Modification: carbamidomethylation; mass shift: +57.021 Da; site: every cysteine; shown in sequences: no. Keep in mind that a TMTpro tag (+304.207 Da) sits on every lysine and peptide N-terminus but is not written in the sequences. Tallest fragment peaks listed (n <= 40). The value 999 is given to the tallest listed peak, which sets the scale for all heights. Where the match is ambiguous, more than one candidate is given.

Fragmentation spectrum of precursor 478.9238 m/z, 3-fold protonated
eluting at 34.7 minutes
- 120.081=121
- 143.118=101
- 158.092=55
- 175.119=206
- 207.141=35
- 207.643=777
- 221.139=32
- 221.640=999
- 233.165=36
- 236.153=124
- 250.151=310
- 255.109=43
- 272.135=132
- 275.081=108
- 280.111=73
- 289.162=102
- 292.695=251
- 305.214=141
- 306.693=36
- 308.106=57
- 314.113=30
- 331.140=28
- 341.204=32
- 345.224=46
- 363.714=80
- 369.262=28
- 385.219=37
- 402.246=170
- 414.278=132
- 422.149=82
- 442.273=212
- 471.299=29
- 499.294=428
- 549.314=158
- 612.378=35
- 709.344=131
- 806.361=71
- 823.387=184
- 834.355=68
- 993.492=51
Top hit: HGINCFINR, probability 99%
Modified residues: only the fixed ones | Chemical formula: C56[13C]7H100N18[15N]2O16S | Calculated monoisotopic mass: 1433.7522 Da | Error: -1.9 ppm | Intensity explained: 72% | Cleavages seen: 8 of 8 | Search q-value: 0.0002 | Organism: Rattus norvegicus
Assignments:
| m/z | ion |
|---|---|
| 175.119 | y1 |
| 289.162 | y2 |
| 402.246 | y3 |
| 549.314 | y4 |
| 709.344 | y5 |
| 823.387 | y6 |
| 993.492 | y8 |
| 442.273 | b1 |
| 221.640 | b1 2+ |
| 499.294 | b2 |
| 250.151 | b2 2+ |
| 612.378 | b3 |
| 306.693 | b3 2+ |
| 363.714 | b4 2+ |
| 158.092 | y1-NH3 |
| 272.135 | y2-NH3 |
| 385.219 | y3-NH3 |
| 806.361 | y6-NH3 |
| 414.278 | a1 |
| 471.299 | a2 |
| 275.081 | NC internal |
| 280.111 | CF-CO internal |
| 308.106 | CF internal |
| 422.149 | NCF internal |
| 120.081 | Imm-F |
| 305.214 | intact tag |

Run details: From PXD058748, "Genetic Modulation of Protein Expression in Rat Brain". The biological source of the sample is Rattus norvegicus. Sample details: material: whole brain. For digestion, trypsin was used. Instrument: Orbitrap Fusion, HCD.